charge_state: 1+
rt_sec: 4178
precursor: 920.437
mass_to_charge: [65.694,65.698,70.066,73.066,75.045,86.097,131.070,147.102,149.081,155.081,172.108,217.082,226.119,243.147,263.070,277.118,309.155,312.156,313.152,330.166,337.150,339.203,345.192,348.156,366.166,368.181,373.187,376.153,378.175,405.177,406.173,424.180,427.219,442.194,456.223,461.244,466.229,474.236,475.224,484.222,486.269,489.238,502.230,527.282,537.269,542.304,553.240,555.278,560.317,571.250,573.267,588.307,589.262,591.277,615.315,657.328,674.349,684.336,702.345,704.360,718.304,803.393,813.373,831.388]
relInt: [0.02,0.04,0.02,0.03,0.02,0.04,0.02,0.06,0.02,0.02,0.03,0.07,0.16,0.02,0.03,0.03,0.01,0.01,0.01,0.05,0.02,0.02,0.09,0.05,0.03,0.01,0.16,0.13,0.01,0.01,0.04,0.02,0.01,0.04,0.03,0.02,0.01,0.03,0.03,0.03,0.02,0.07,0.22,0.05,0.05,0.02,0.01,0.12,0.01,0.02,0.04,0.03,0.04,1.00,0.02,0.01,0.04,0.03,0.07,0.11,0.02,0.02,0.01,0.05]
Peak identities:
366.17 y3 +FEA
591.28 y6 +PGA
704.36 y7 +L
217.08 b2 +SE
330.17 b3 +L
427.22 b4 +P
555.28 b6 +GA
702.35 b7 +F
831.39 b8 +E
348.16 y3-H2O
573.27 y6-H2O
466.23 b5-H2O
537.27 b6-H2O
684.34 b7-H2O
813.37 b8-H2O
527.28 a6
674.35 a7
803.39 a8
155.08 internal-PG
226.12 internal-PGA
277.12 internal-FE
339.20 internal-LPGA
373.19 internal-PGAF
405.18 internal-GAFE
502.23 internal-PGAFE
70.07 imm. P
86.10 imm. L/I
Peptide: SELPGAFEA (secure)
Formula: C41H61N9O15
Theoretical neutral mass: 919.4287 Da
Matched intensity: 69%
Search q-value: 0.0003
Taxon: Homo sapiens
Precursor neutral mass: 919.430 Da

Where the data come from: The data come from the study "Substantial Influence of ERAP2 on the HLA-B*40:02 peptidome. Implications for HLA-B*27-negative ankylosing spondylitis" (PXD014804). Species of origin: Homo sapiens. Sample conditions: strain: HMy2.C1R transfected with HLA-B*40:02; material: B lymphoblastoid cells; extract: HLA class I-bound peptides (W6/32 immunoaffinity, acid elution). The peptides under study were measured in the absence of a protease digestion step. MS/MS on Q Exactive, fragmentation by HCD.